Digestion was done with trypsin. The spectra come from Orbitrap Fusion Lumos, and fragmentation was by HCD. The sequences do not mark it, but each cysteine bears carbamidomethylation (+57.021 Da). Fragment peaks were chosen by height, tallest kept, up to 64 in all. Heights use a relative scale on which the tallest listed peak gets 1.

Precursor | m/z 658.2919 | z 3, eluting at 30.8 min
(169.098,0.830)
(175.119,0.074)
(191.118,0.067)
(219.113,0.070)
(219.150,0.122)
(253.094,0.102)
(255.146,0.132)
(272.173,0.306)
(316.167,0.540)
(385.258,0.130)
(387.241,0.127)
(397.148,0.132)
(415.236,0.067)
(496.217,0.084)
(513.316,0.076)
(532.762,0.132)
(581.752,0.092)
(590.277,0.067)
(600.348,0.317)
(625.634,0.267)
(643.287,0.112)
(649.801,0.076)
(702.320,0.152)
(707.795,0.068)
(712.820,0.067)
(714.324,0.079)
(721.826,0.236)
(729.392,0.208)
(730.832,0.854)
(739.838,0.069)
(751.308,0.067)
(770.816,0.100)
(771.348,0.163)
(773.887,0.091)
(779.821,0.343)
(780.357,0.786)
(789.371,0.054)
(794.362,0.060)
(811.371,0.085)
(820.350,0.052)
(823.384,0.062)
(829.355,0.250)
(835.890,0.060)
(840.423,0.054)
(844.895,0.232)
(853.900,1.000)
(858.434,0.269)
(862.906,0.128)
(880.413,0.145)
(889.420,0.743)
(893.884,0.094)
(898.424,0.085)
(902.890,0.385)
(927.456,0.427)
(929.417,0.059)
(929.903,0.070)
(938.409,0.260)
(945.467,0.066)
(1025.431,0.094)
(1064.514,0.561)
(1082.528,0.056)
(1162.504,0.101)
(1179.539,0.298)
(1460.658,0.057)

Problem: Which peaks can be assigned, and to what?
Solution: 169.098 -> b2, 175.119 -> y1, 191.118 -> internal AF-CO, 219.113 -> internal AF, 253.094 -> internal HD, 255.146 -> y2-NH3, 272.173 -> y2, 316.167 -> b3, 385.258 -> y3, 387.241 -> a4, 397.148 -> internal GSHD, 415.236 -> b4, 513.316 -> y4, 532.762 -> y9-H3PO4++, 581.752 -> y9++, 590.277 -> y10-H3PO4++, 600.348 -> y5, 625.634 -> precursor-H3PO4+++, 702.320 -> y12-H3PO4++, 707.795 -> y11++, 729.392 -> y6, 730.832 -> y13-H3PO4++, 751.308 -> y12++, 770.816 -> y13-H2O++, 779.821 -> y13++, 811.371 -> b8, 820.350 -> y14-H2O++, 829.355 -> y14++, 840.423 -> y7-H2O, 853.900 -> y15-H3PO4++, 858.434 -> y7, 889.420 -> y16-H3PO4++, 893.884 -> y15-H2O++, 902.890 -> y15++, 927.456 -> y8-H3PO4, 929.903 -> y16-NH3++, 938.409 -> y16++, 1025.431 -> y8, 1064.514 -> y9-H3PO4, 1179.539 -> y10-H3PO4, 1460.658 -> y13-H3PO4

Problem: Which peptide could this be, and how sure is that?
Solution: PAFVGSHDHS[Phospho]EESQLPR (99%)

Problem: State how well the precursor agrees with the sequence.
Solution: The calculated value is m/z 658.2898, and the resulting error is +3.2 ppm.